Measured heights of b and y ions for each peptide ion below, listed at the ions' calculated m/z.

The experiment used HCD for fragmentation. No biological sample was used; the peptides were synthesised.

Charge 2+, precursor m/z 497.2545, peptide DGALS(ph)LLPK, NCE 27
(147.113,200) y1
(173.056,450) b2
(244.093,340) b3
(244.166,999) y2
(357.250,110) y3
(375.712,80) y6^2+
(411.230,80) y7^2+
(470.334,40) y4
(637.332,280) y5
(750.416,150) y6
(821.453,60) y7

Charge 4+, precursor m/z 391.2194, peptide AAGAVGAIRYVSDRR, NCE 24
(143.081,110) b2
(166.114,60) y2^2+
(175.119,20) y1
(200.103,30) b3
(398.223,50) y10^3+
(431.246,150) y11^3+
(454.925,80) y12^3+
(473.932,999) y13^3+
(497.611,250) y14^3+
(596.831,70) y10^2+
(646.365,20) y11^2+

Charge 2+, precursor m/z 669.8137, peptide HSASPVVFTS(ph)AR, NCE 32
(175.119,240) y1
(225.098,999) b2
(246.156,210) y2
(296.135,220) b3
(383.167,430) b4
(579.289,60) b6
(956.460,100) y8
(1043.492,70) y9
(1114.529,150) y10
(1201.561,100) y11

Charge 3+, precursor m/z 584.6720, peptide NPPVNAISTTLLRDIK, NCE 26
(147.113,40) y1
(212.103,80) b2
(260.197,230) y2
(309.156,10) b3
(523.814,20) y9^2+
(580.356,30) y10^2+
(615.874,50) y11^2+
(644.409,20) y5
(672.896,180) y12^2+
(722.430,130) y13^2+
(746.910,60) b14^2+
(757.493,20) y6
(770.956,999) y14^2+
(819.483,50) y15^2+
(959.588,20) y8
(1046.620,40) y9

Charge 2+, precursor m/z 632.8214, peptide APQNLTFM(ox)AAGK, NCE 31
(147.113,160) y1
(169.097,370) b2
(204.134,480) y2
(275.171,280) y3
(297.156,110) b3
(346.208,280) y4
(371.184,10) y7^2+
(411.199,220) b4
(493.244,260) y5
(524.283,180) b5
(548.776,70) y10^2+
(597.303,999) y11^2+
(625.330,40) b6
(640.312,380) y6
(741.360,839) y7
(772.399,50) b7
(854.444,330) y8
(919.434,40) b8
(968.487,669) y9
(990.471,50) b9
(1061.508,30) b10
(1096.546,270) y10
(1193.598,20) y11

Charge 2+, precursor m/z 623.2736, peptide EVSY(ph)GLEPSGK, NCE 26
(147.113,60) y1
(204.134,60) y2
(229.118,140) b2
(291.166,40) y3
(316.150,20) b3
(388.219,929) y4
(509.218,999) y9^2+
(517.262,200) y5
(558.752,40) y10^2+
(630.346,60) y6
(687.367,330) y7
(729.286,20) b6
(858.328,20) b7
(930.397,150) y8
(1017.429,490) y9